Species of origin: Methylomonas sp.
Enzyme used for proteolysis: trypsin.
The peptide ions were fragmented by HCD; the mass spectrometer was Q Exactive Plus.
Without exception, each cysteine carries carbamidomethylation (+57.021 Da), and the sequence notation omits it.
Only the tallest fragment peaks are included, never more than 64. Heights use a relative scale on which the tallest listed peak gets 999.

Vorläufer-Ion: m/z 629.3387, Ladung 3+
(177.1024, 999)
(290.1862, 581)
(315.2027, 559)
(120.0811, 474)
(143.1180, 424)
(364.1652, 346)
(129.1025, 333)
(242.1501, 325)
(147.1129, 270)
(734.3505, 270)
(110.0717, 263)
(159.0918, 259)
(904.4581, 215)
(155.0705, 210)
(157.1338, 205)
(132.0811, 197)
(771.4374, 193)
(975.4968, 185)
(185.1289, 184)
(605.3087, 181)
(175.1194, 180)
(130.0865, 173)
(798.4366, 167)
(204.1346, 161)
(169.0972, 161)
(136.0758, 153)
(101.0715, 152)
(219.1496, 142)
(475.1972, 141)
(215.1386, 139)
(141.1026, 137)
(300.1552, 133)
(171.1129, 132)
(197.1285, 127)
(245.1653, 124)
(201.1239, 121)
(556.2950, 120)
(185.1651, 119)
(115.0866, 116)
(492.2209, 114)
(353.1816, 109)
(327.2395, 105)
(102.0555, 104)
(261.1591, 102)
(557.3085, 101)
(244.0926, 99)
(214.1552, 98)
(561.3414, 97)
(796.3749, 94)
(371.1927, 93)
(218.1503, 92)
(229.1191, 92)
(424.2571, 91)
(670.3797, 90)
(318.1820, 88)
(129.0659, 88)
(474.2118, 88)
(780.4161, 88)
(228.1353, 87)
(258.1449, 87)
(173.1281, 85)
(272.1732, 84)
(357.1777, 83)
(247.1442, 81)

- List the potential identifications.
  LAGLSLDQIAGIELQCGK [99%]

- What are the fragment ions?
  imm Q at 101.0715, imm E at 102.0555, y1-H2O at 129.1025, y1-NH3 at 130.0865, y1 at 147.1129, a2 at 157.1338, b2 at 185.1289, y2 at 204.1346, a3 at 214.1552, b3 at 242.1501, internal-GLS at 258.1449, internal-GIE at 300.1552, internal-ELQ-H2O at 353.1816, internal-LDQ at 357.1777, y3 at 364.1652, internal-ELQ at 371.1927, b5-H2O at 424.2571, y4-H2O at 474.2118, y4-NH3 at 475.1972, y4 at 492.2209, y5 at 605.3087, b7 at 670.3797, y6 at 734.3505, b8 at 798.4366, y8 at 904.4581, y9 at 975.4968

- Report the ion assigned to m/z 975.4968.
  The signal at m/z 975.4968 is annotated y9: the last 9 residues (AGIELQCGK), charge 1+.

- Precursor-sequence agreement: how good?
  The expected m/z is 629.3399, making the error -1.9 ppm.

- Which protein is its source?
  Formylmethanofuran dehydrogenase subunit C (A1507_00945, A0A177NAC1, Methylomonas koyamae), residues 27 to 44; the same sequence is also encoded elsewhere (other genes: 1).

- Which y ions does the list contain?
  y1, y2, y3, y4, y5, y6, y8 and y9.